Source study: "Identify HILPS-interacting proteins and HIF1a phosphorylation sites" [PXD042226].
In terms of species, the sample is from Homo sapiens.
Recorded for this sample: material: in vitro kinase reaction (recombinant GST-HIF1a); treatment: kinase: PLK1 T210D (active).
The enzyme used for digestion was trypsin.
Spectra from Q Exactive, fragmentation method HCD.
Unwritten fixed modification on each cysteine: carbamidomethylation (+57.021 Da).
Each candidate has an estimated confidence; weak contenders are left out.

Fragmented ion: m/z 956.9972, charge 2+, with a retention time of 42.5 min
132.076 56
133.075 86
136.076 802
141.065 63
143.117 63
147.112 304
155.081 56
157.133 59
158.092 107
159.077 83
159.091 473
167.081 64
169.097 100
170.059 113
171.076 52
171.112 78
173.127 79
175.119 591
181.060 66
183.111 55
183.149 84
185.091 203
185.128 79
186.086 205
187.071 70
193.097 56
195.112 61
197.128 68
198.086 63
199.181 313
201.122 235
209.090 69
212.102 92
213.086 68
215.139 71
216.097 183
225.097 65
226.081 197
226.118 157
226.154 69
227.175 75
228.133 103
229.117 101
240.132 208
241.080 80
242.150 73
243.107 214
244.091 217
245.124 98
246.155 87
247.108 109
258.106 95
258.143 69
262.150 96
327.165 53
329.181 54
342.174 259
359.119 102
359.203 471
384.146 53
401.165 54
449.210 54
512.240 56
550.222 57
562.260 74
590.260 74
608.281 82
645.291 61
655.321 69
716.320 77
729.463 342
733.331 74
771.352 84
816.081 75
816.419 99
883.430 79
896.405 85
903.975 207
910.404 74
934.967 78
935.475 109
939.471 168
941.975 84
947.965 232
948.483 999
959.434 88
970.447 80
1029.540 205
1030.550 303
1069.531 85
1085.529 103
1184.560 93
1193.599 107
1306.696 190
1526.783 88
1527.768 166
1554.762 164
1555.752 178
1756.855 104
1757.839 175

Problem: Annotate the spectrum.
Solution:
| m/z | ion |
|---|---|
| 175.119 | y1 |
| 262.150 | y2 |
| 359.203 | y3 |
| 816.419 | y7 |
| 1030.550 | y9 |
| 1306.696 | y11 |
| 883.430 | b7 |
| 1554.762 | b13 |
| 158.092 | y1-NH3 |
| 245.124 | y2-NH3 |
| 342.174 | y3-NH3 |
| 590.260 | b5-NH3 |
| 1526.783 | a13 |
| 948.483 | p-NH3²⁺ |
| 329.181 | int(SLQ) |
| 136.076 | immonium Y |

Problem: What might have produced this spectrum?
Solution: RSFSELYTLSLQEPSR (99%)

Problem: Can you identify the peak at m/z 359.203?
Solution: The ion y3 gives the peak at m/z 359.203; it corresponds to the last 3 residues (PSR), charge 1+.

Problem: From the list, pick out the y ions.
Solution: y1, y2, y3, y7, y9 and y11.

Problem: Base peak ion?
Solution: At m/z 948.483: p-NH3²⁺, corresponding to the whole peptide after loss of ammonia.

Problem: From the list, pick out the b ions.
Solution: b7 and b13.